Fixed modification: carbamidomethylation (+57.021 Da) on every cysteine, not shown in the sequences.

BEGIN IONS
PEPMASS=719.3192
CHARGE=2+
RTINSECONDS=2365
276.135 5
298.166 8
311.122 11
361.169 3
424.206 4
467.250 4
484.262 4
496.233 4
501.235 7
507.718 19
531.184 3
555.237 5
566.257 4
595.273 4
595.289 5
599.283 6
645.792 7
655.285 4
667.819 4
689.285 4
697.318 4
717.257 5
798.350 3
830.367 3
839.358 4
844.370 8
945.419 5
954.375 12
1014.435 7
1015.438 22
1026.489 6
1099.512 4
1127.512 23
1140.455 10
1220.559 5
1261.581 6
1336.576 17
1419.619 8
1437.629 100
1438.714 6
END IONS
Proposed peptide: TPVWDYDHLYE, confident, 99%
Modifications: none
Chemical formula: C68H88N14O21
Error: -0.7 ppm
Intensity explained: 62%
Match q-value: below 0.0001
Protein match: Cytochrome c2 (CCNA_03030, A0A0H3CC26)
Position in protein: 126-136
Taxon: Caulobacter vibrioides
Precursor neutral mass: 1436.624 Da
Specificity: one end was not made by the enzyme
Peak identities:
p	1437.629
b9	1127.512
b8(2+)	507.718
y10	1336.576
y7	954.375
y2	311.122
y8	1140.455
b8	1014.435
b10(2+)	645.792
b5	599.283
y6	839.358
y3	424.206
a9	1099.512
b4	484.262
int(DYDH)	531.184

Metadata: organism=Caulobacter vibrioides NA1000. Conditions of this sample: strain: NA1000; medium: PYE. Protease for the digest: trypsin. Instrument of acquisition: timsTOF Pro.